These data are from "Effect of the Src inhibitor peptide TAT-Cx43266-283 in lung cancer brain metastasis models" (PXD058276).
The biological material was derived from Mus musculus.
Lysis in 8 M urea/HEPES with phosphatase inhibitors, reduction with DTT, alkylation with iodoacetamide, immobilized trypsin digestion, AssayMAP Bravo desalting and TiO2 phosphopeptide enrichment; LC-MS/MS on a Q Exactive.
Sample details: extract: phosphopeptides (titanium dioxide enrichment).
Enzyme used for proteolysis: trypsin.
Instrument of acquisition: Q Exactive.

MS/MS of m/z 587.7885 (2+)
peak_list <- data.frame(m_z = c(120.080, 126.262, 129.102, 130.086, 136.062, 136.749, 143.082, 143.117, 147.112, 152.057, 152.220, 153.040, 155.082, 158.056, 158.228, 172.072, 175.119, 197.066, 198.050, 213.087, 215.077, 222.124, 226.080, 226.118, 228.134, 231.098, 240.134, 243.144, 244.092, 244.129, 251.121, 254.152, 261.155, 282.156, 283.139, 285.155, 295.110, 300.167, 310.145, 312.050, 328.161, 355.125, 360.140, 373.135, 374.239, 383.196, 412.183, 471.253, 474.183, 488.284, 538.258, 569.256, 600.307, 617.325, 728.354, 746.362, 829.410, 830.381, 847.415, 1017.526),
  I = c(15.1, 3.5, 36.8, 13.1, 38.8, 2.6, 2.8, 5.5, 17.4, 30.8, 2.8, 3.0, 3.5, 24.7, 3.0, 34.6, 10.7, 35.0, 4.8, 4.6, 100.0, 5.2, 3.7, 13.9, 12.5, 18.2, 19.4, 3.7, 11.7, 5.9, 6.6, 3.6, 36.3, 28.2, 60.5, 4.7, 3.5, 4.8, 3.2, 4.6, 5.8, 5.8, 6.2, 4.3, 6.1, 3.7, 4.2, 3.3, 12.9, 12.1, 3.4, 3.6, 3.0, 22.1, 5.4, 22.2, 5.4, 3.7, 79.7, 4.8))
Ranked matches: {"(+43.01)-NGITEENLNK": "85%"}
Modifications: carbamylation on the N-terminus; Theoretical neutral mass: 1173.5626 Da; Bond coverage: 9 of 9; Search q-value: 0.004; Protein's organism: Mus musculus; Observed mass: 1173.562 Da
Peak labels: y1-H2O (129.10), y1-NH3 (130.09), y1 (147.11), b1 (158.06), b2-H2O (197.07), b2-NH3 (198.05), int(TE-H2O) (213.09), b2 (215.08), int(EN-H2O) (226.08), int(NL) (228.13), int(TE) (231.10), y2-H2O (243.14), int(EN) (244.09), y2-NH3 (244.13), y2 (261.16), a3 (300.17), b3 (328.16), int(EEN-H2O) (355.13), int(TEE) (360.14), int(EEN) (373.14), y3 (374.24), b4-NH3 (412.18), y4-NH3 (471.25), int(TEEN) (474.18), y4 (488.28), y5 (617.33), y6-H2O (728.35), y6 (746.36), y7-H2O (829.41), y7-NH3 (830.38), y7 (847.42), y9 (1017.53)